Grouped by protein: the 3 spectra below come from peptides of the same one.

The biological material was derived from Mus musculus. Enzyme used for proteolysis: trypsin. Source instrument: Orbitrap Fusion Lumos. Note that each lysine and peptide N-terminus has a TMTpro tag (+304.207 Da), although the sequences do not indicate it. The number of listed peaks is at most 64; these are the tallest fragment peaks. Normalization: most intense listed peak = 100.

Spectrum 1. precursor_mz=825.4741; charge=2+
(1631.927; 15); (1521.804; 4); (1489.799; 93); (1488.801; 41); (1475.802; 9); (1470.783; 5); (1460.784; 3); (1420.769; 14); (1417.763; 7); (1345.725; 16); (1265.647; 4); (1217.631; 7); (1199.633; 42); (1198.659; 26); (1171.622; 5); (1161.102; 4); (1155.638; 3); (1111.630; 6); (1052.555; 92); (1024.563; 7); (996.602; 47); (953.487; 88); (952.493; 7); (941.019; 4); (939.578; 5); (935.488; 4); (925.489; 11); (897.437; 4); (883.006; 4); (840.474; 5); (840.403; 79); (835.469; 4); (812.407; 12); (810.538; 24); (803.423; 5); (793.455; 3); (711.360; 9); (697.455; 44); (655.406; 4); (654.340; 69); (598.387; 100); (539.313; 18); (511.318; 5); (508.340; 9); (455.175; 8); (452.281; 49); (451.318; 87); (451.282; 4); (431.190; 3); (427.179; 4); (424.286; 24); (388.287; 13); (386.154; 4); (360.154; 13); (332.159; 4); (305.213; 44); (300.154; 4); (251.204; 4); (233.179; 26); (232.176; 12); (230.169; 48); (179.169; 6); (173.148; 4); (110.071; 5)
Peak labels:
m/z 300.154: internal GEL
m/z 305.213: tag ion
m/z 424.286: a1
m/z 451.318: y1
m/z 452.281: b1
m/z 511.318: a2
m/z 539.313: b2
m/z 598.387: y2
m/z 654.340: b3
m/z 697.455: y3
m/z 711.360: b4
m/z 810.538: y4
m/z 812.407: a5
m/z 840.403: b5
m/z 925.489: a6
m/z 939.578: y5
m/z 953.487: b6
m/z 996.602: y6
m/z 1024.563: a7
m/z 1052.555: b7
m/z 1111.630: y7
m/z 1171.622: a8
m/z 1198.659: y8
m/z 1199.633: b8
Sequence: FSDGELVFK
Probability: 0.99

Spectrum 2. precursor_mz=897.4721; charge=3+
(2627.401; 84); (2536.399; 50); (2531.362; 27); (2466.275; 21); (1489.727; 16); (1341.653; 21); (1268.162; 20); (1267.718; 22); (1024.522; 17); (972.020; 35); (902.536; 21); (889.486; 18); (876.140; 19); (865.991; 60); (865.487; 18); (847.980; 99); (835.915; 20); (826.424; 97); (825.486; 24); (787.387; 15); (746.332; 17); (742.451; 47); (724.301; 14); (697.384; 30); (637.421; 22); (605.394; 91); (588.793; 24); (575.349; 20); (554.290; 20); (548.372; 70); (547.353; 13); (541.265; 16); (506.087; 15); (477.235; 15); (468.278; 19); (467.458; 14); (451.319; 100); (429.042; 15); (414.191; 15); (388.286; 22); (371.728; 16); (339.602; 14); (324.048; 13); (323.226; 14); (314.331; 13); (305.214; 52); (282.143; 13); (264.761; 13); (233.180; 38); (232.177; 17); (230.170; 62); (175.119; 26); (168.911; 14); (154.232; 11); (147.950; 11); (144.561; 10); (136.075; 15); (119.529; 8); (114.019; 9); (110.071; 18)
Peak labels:
m/z 110.071: imm(H)
m/z 136.075: imm(Y)
m/z 305.214: tag ion
m/z 371.728: y4^2+
m/z 451.319: y1
m/z 468.278: b1
m/z 477.235: internal EFTV
m/z 548.372: y2
m/z 605.394: y3
m/z 697.384: b4
m/z 742.451: y4
m/z 825.486: y5-CH4SO
m/z 826.424: b5
m/z 876.140: parent-CH4SO^3+
m/z 889.486: y5
m/z 1024.522: b7
m/z 1341.653: b10
Sequence: YTGAEPTTSEFTVLM[Oxidation]HGPK
Probability: 0.99

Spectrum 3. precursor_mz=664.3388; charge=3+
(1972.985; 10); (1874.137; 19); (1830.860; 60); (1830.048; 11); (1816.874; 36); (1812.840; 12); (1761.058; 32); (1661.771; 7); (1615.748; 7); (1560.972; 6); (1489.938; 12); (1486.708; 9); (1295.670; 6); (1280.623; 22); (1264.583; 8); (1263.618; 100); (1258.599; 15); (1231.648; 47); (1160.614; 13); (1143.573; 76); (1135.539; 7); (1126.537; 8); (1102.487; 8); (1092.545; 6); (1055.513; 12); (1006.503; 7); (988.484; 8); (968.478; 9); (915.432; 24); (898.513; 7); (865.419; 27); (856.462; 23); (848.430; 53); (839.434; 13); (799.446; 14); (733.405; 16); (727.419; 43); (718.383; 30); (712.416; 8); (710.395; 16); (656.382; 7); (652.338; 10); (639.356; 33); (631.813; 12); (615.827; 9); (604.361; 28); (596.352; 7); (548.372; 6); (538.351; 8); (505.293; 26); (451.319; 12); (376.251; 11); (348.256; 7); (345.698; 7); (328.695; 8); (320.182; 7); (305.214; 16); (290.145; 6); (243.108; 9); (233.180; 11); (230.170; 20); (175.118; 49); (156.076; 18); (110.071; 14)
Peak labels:
m/z 175.118: y1
m/z 290.145: y2
m/z 305.214: tag ion
m/z 320.182: y5-NH3^2+
m/z 328.695: y5^2+
m/z 348.256: a1
m/z 376.251: b1
m/z 505.293: b2
m/z 604.361: b3
m/z 639.356: y5-NH3
m/z 656.382: y5
m/z 710.395: y6-NH3
m/z 727.419: y6
m/z 733.405: b4
m/z 839.434: y7-NH3
m/z 848.430: b5
m/z 856.462: y7
m/z 968.478: y8-NH3
m/z 988.484: b7-H2O
m/z 1006.503: b7
m/z 1055.513: y9-NH3
m/z 1126.537: y10-NH3
m/z 1135.539: b8
m/z 1143.573: y10
m/z 1258.599: y11
m/z 1264.583: b9
m/z 1486.708: y13
m/z 1615.748: y14
m/z 1816.874: b14
Sequence: AEVEDASEEAPLRDR
Probability: 0.99

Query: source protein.
Sarcalumenin (Srl, Q7TQ48).

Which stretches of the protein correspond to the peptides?
AEVEDASEEAPLRDR (20-34), YTGAEPTTSEFTVLMHGPK (123-141), FSDGELVFK (360-368).

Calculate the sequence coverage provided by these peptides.
9% (43 of 472 residues).